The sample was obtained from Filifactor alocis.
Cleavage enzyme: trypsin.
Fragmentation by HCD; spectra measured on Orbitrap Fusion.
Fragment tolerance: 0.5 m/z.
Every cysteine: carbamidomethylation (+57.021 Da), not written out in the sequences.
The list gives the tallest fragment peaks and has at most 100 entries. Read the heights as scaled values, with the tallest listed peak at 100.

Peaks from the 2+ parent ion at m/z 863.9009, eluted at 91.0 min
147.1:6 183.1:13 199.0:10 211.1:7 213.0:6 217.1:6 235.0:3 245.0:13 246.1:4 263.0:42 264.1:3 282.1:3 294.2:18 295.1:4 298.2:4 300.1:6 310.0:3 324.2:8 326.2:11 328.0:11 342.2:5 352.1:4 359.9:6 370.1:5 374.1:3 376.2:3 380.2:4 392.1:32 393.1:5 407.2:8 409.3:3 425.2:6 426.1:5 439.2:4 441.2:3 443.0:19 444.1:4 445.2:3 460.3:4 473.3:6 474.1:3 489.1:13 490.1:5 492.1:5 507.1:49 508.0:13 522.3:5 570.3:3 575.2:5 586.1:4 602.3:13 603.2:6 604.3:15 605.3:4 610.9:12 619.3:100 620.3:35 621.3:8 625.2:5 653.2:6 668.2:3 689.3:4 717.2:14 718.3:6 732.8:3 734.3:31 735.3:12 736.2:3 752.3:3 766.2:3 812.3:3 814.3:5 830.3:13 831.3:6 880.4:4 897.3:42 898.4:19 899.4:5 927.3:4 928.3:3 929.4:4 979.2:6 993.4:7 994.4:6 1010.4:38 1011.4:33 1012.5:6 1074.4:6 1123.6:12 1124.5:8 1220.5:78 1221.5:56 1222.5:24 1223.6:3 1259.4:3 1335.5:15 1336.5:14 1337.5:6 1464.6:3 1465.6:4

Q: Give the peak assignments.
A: 147.1 y1 +K | 294.2 y2 +F | 407.2 y3 +I | 522.3 y4 +D | 619.3 y5 +P | 734.3 y6 +D | 897.3 y7 +Y | 1010.4 y8 +L | 1123.6 y9 +I | 1220.5 y10 +P | 610.9 y10^2 | 1335.5 y11 +D | 732.8 y12^2 +E | 263.0 b2 +M(+15.99)D | 392.1 b3 +E | 507.1 b4 +D | 604.3 b5 +P | 717.2 b6 +I | 830.3 b7 +L | 993.4 b8 +Y | 602.3 y5-NH3 | 880.4 y7-NH3 | 245.0 b2-H2O | 374.1 b3-H2O | 489.1 b4-H2O | 586.1 b5-H2O | 812.3 b7-H2O | 235.0 a2 | 689.3 a6 | 393.1 b3 isotope | 508.0 b4 isotope | 603.2 y5-NH3 isotope | 605.3 b5 isotope | 620.3 y5 isotope | 718.3 b6 isotope | 735.3 y6 isotope | 831.3 b7 isotope | 898.4 y7 isotope | 1124.5 y9 isotope | 1221.5 y10 isotope | 1336.5 y11 isotope

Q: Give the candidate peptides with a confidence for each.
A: M(+15.99)DEDPILYDPDIFK
Match probability: 99%

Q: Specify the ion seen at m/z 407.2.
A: The ion y3 accounts for m/z 407.2: the last 3 residues (IFK), charge 1+.

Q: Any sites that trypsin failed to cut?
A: Count: 0.

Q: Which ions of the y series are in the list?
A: y1, y2, y3, y4, y5, y6, y7, y8, y9, y10, y11 and y12.